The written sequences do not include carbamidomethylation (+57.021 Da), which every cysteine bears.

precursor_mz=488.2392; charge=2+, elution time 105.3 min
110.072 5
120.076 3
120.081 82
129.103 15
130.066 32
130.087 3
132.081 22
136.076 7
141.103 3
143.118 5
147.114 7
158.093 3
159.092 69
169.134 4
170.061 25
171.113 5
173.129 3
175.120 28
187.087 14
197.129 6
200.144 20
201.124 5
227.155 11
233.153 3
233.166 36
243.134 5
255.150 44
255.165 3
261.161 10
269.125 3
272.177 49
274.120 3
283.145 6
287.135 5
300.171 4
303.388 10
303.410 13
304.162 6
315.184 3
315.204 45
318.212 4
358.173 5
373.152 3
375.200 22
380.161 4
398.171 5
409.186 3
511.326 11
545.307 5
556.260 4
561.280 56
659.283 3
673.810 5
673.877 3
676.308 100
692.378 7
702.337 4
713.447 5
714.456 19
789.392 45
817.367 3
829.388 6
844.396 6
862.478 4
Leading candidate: WLDWAER [99%]
Modified residues: none; Calculated mass: 974.4610 Da; Bonds covered: 6 of 6; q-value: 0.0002; Source protein: Uncharacterized protein, isoform C (BcDNA:RE30346, Q9VCD9); Position in protein: 143-149; Species: Drosophila melanogaster; Observed mass: 974.464 Da; Peptide ends: one end was not made by the enzyme; Stretches of unproven order: none
Interpreted peaks: 158.093 = y1-NH3, 159.092 = imm W, 175.120 = y1, 272.177 = a2, 287.135 = y2-NH3, 300.171 = b2, 304.162 = y2, 358.173 = y3-NH3, 373.152 = internal DWA, 375.200 = y3, 561.280 = y4, 659.283 = y5-NH3, 676.308 = y5, 789.392 = y6

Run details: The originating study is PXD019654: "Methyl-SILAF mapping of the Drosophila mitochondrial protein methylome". Sample species: Drosophila melanogaster. The peptides result from digestion with trypsin. These are HCD spectra.